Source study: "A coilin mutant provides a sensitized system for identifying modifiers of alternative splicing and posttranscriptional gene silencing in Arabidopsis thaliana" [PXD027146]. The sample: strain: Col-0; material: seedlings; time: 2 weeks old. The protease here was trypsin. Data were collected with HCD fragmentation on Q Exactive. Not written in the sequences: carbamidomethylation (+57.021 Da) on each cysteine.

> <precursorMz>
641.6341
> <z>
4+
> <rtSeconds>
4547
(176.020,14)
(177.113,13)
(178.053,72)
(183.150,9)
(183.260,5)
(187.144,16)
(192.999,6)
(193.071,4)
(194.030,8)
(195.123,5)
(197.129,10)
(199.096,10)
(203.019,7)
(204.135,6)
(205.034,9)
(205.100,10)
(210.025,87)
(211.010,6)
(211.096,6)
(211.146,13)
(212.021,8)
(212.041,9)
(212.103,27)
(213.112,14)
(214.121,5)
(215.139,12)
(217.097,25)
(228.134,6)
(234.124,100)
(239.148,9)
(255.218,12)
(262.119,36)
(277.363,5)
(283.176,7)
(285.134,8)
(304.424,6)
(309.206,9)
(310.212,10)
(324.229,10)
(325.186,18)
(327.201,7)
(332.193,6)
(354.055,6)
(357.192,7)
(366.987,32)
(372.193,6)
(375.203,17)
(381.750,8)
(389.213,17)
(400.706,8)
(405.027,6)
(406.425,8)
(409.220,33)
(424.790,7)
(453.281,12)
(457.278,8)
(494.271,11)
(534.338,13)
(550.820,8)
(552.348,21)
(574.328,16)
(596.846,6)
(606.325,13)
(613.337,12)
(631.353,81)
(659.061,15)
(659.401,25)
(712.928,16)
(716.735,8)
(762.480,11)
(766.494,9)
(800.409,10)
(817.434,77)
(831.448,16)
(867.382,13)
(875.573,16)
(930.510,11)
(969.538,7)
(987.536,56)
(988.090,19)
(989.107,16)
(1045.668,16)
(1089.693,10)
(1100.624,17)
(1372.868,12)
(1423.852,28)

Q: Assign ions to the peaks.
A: 204.14 y(2); 332.19 y(3); 389.21 y(4); 574.33 y(6); 631.35 y(7); 817.43 y(8); 409.22 y(8)^2; 930.51 y(9); 987.54 y(10); 494.27 y(10)^2; 1100.62 y(11); 550.82 y(11)^2; 1423.85 y(14); 988.09 y(19)^2; 659.06 y(19)^3; 262.12 b(2); 375.20 b(3); 372.19 y(4)-17; 800.41 y(8)-17; 400.71 y(8)-17^2; 357.19 b(3)-18; 234.12 a(2); 183.15 internal LP-28; 187.14 internal LT-28; 197.13 internal VP; 211.15 internal LP; 212.10 internal PN; 215.14 internal LT; 228.13 internal NI; 310.21 internal VPL; 324.23 internal PLI; 325.19 internal LPN; 453.28 internal PNIK; 552.35 internal PNIKV; 659.40 y(19)^3 M+1

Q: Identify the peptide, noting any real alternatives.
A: NFLTLPNIKVPLILGIWGGKGQGK (confidence 99%)

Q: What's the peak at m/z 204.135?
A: That peak, m/z 204.135, is y(2): the last 2 residues (GK), charge 1+.